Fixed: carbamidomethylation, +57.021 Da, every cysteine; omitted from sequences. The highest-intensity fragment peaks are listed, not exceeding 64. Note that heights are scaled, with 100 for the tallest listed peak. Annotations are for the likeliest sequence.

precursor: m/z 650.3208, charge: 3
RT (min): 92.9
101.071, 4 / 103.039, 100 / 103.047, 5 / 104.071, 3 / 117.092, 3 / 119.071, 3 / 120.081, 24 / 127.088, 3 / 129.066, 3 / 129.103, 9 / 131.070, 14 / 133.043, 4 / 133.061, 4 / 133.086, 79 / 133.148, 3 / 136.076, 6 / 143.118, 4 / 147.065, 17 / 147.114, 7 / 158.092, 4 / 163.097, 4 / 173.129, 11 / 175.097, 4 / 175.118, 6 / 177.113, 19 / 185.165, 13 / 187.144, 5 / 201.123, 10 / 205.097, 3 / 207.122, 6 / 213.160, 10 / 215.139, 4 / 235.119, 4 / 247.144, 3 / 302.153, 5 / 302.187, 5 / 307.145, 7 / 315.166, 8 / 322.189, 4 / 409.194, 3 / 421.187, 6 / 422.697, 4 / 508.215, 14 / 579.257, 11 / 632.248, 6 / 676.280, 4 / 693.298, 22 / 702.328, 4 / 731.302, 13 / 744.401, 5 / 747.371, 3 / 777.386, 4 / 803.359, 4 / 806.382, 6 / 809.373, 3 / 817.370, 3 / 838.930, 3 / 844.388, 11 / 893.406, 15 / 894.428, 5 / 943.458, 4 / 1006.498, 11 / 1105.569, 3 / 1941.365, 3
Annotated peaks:
y1	147.114
y2	307.145
y3	421.187
y4	508.215
y5	579.257
y6	693.298
y7	806.382
y8	893.406
y9	1006.498
y10	1105.569
b2	213.160
b6	731.302
b7	844.388
b8	943.458
y1-H2O	129.103
y6-NH3	676.280
a2	185.165
internal SLN	315.166
immonium C(cam)	133.043
Shortlist:
1. VLEDCNIVLSLNASNCK, very strong
Precursor mass error: +0.6 ppm
Bond coverage: 12 of 16
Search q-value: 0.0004
Organism: Homo sapiens
Precursor neutral mass: 1947.941 Da

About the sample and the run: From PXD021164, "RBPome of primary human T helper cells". In terms of species, the sample is from Homo sapiens. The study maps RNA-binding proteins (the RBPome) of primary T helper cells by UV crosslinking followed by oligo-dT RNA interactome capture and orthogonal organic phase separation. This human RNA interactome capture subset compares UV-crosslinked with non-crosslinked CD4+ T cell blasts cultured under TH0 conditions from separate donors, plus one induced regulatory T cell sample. Sample details: material: CD4+ T helper cells (TH0 culture); treatment: UV crosslinking; extract: oligo-dT RNA interactome capture eluate, RNase treated. The protein sample was treated with trypsin for digestion. Acquisition details: instrument Q Exactive HF, fragmentation HCD.